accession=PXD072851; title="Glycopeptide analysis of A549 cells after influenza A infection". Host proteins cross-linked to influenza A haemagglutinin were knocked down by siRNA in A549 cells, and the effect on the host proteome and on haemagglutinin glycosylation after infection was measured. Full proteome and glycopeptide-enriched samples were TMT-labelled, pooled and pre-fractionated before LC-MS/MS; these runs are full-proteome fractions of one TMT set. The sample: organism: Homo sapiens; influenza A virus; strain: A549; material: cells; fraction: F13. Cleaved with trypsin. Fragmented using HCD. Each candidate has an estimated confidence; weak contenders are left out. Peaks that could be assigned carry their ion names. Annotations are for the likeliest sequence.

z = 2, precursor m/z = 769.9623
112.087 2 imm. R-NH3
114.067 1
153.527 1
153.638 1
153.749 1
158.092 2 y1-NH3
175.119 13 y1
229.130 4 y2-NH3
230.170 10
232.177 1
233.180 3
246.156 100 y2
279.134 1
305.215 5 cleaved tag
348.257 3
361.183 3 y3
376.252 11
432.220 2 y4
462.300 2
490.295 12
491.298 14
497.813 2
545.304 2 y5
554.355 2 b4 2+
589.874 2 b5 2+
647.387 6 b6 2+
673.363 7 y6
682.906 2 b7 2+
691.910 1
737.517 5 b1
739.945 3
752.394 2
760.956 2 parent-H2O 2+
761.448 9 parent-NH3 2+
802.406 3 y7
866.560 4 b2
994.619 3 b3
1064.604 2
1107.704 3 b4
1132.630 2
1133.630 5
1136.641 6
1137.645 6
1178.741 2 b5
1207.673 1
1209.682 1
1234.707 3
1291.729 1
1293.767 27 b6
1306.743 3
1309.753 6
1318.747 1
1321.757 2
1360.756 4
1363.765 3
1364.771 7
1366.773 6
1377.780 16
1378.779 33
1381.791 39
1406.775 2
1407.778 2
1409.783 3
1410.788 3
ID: [+304.2071]-K[+304.2071]EQLADAR
Posterior probability: 99%
Also possible: none close
PTMs: a TMTpro tag on the N-terminus and a TMTpro tag on K1 | Calculated mass: 1537.9073 Da | Precursor mass error: +1.8 ppm | Bond coverage: 7 of 7 | Measured neutral mass: 1537.910 Da | Order not shown by the fragments: none